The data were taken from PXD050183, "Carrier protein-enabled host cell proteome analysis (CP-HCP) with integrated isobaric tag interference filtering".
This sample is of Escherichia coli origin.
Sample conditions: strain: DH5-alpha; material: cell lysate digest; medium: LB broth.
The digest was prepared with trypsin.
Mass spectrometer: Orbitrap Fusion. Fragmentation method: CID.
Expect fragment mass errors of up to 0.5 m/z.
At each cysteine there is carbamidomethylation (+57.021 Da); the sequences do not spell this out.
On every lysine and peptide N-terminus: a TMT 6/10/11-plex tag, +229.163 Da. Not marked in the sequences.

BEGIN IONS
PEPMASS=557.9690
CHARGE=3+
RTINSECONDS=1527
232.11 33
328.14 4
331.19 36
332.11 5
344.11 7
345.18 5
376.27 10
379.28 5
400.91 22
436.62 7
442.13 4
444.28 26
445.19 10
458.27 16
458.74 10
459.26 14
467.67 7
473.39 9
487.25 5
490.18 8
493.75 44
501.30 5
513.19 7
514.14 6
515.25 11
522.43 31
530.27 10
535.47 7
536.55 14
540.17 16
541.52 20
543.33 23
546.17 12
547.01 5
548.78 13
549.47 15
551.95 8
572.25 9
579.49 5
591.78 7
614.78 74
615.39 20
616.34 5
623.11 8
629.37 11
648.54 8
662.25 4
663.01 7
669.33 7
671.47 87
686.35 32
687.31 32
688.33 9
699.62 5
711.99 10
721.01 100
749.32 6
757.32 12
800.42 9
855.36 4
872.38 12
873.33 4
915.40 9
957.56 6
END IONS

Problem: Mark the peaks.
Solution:
mz,ion
232.11,y2
331.19,y3
444.28,y4
515.25,y5
629.37,y6
686.35,y7
757.32,y8
379.28,y8²⁺
872.38,y9
436.62,y9²⁺
572.25,b4
800.42,b6
915.40,b7
458.27,b7²⁺
522.43,b9²⁺
579.49,b10²⁺
614.78,b11²⁺
671.47,b12²⁺
721.01,b13²⁺
749.32,b14²⁺
855.36,y9-NH3
513.19,b9-H2O²⁺
711.99,b13-H2O²⁺
493.75,b8²⁺ or y10²⁺
873.33,y9 isotope

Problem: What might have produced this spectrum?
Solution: DAGVDIDAGNALVGR (very high)

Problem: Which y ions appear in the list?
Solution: y2, y3, y4, y5, y6, y7, y8 and y9.

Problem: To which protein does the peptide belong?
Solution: Phosphoribosylformylglycinamidine cyclo-ligase (purM, Q8XAC5), residues 11 to 25.

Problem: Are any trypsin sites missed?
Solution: Zero missed sites.

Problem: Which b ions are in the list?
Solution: b4, b6, b7, b9, b10, b11, b12, b13 and b14.